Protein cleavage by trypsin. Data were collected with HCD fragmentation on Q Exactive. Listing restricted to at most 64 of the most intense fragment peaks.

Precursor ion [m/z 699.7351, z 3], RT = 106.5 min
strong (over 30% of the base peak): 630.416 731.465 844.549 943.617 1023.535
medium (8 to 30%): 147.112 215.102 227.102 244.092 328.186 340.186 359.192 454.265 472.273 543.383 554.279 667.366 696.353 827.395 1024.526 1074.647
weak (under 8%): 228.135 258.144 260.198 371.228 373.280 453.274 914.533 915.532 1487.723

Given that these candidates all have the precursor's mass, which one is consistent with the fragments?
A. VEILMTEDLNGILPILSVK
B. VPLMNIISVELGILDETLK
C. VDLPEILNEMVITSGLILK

The answer is C, VDLPEILNEMVITSGLILK.

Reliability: 99%
Labelled peaks: y1 +K = 147.112; y2 +L = 260.198; y3 +I = 373.280; y5 +GL = 543.383; y6 +S = 630.416; y7 +T = 731.465; y8 +I = 844.549; y9 +V = 943.617; y10 +M = 1074.647; b2 +VD = 215.102; b3 +L = 328.186; b5 +PE = 554.279; b6 +I = 667.366; b9 +LNE = 1023.535; internal PE = 227.102; internal LN = 228.135; internal NE = 244.092; internal SGL = 258.144; internal LPE = 340.186; internal ITSG = 359.192; internal SGLI = 371.228; internal PEILNE = 696.353